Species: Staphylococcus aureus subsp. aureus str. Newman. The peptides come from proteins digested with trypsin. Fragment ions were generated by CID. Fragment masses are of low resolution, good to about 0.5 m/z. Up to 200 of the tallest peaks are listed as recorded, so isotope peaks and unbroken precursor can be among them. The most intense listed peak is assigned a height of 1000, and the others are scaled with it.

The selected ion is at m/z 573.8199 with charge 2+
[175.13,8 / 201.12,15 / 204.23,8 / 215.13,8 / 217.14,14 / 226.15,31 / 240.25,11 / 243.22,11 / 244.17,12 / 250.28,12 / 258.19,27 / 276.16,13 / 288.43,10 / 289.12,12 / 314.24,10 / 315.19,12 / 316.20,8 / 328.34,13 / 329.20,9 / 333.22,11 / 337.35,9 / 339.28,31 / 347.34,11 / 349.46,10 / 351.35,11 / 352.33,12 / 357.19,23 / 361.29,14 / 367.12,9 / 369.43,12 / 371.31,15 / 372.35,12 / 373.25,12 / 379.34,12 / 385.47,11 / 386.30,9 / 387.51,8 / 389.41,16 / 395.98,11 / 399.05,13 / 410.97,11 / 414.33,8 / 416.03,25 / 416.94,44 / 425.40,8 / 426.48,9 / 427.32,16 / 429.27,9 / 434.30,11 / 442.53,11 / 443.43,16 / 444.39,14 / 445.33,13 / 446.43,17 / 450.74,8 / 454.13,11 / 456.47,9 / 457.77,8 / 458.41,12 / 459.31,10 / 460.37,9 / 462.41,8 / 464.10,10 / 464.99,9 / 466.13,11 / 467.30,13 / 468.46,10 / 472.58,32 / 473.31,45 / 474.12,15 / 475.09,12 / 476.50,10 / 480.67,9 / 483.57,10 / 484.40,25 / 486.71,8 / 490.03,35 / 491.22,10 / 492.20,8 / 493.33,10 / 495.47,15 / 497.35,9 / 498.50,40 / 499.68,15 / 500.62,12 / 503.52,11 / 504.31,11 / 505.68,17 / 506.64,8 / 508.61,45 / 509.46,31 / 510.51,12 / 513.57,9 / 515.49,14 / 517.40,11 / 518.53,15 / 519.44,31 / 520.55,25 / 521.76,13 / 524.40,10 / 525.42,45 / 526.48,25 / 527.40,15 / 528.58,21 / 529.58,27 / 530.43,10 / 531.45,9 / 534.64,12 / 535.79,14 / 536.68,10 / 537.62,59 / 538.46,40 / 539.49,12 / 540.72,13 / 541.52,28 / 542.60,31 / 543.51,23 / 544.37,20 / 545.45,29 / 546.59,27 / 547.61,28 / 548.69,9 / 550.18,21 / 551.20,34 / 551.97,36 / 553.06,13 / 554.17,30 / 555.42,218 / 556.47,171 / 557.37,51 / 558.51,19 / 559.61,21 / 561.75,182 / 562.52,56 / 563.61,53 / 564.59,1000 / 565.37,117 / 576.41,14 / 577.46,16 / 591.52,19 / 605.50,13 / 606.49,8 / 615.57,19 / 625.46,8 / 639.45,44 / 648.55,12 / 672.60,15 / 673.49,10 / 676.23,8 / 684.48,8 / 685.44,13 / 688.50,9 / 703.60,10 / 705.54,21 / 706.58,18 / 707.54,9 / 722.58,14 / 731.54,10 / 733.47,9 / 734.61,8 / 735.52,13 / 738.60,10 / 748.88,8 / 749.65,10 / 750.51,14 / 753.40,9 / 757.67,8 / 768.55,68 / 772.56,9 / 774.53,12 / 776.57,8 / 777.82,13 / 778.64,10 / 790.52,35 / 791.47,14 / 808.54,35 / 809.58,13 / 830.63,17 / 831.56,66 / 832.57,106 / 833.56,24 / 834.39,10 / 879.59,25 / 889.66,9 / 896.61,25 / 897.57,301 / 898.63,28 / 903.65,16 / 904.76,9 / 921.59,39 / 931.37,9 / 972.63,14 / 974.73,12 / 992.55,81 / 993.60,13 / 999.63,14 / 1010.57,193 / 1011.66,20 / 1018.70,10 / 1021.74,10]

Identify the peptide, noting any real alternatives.
K(+8)IEENGELAK(+8)
Match probability: 99%

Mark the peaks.
564.59 (precursor-H2O++); 897.57 (y8); 1010.57 (y9); 992.55 (b9); 768.55 (y7); 525.42 (y5); 639.45 (y6); 921.59 (b8); 808.54 (b7); 790.52 (b7-H2O); 339.28 (y3); 898.63 (y8 isotope); 879.59 (y8-H2O); 1011.66 (y9 isotope); 791.47 (b7-H2O isotope); 993.60 (b9 isotope); 809.58 (b7 isotope)

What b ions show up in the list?
b7, b8 and b9.

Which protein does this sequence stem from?
Amino acid ABC transporter, amino acid-binding protein (NWMN_2313, A0A0H3KAB2), residues 236 to 245.

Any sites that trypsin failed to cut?
No, none.

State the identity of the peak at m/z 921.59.
That peak, m/z 921.59, is b8: the first 8 residues (KIEENGEL), charge 1+.